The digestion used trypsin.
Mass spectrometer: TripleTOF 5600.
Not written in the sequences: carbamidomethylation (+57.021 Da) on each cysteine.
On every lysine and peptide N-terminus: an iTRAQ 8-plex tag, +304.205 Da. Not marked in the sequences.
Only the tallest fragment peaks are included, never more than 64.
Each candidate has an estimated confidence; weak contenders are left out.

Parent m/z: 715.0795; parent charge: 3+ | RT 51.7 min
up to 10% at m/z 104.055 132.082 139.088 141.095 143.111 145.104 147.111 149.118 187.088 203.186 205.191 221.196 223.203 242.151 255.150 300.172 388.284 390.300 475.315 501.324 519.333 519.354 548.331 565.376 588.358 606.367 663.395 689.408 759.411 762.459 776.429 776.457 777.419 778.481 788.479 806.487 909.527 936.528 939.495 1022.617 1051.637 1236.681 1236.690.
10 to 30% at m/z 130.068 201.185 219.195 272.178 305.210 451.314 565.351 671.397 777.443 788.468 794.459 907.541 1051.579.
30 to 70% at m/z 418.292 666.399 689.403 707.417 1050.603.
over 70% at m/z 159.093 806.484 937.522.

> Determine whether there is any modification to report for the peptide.
No, nothing to report.

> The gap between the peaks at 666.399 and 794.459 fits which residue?
The spacing of 128.060 matches glutamine (Q), whose residue mass is 128.059.

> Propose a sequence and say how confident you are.
LTSTVMLWLQTNK, probability 99%

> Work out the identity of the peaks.
159.09,imm(W)
305.21,whole tag
390.30,a1
418.29,b1
451.31,y1
501.32,b2-H2O
519.33,b2
548.33,y2-NH3
565.35,y2
588.36,b3-H2O
606.37,b3
666.40,y3
689.41,b4-H2O
707.42,b4
776.46,y4-H2O
777.44,y4-NH3
788.48,b5-H2O
794.46,y4
806.49,b5
907.54,y5
909.53,a6
937.52,b6
1022.62,a7
1050.60,b7
1236.69,b8